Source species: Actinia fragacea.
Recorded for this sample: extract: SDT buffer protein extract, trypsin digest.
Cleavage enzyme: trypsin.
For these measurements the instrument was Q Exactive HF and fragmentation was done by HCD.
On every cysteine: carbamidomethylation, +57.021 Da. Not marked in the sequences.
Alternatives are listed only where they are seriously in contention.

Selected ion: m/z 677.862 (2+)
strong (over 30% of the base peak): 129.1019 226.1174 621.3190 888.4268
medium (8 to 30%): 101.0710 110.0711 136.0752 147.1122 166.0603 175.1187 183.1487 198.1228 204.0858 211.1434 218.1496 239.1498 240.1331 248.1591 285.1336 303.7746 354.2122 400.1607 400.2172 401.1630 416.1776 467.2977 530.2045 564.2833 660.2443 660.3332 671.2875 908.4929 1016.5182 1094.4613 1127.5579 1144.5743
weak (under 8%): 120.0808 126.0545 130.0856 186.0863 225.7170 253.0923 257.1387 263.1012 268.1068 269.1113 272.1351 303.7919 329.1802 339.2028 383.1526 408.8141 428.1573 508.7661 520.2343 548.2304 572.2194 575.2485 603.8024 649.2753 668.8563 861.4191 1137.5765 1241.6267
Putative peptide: IPQKPSEEEVAK [99%]
Modified residues: none
Calculated mass: 1353.7140 Da
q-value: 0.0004
Protein: Neutral and basic amino acid transport protein rBAT-like (LOC116304662, A0A6P8ITS1)
Protein positions: 27-38
Order not fixed by the main ion series: P5-V10
Fragment annotation: 101.0710 imm Q, 129.1019 y1-H2O, 130.0856 y1-NH3, 147.1122 y1, 183.1487 a2, 211.1434 b2, 218.1496 y2, 339.2028 b3, 354.2122 int PQK, 467.2977 b4, 508.7661 y9++, 564.2833 y10-NH3++, 572.2194 int PSEEE, 621.3190 y11++, 668.8563 parent-H2O++, 671.2875 int PSEEEV, 888.4268 y8, 1016.5182 y9, 1127.5579 y10-NH3, 1137.5765 b10, 1144.5743 y10, 1241.6267 y11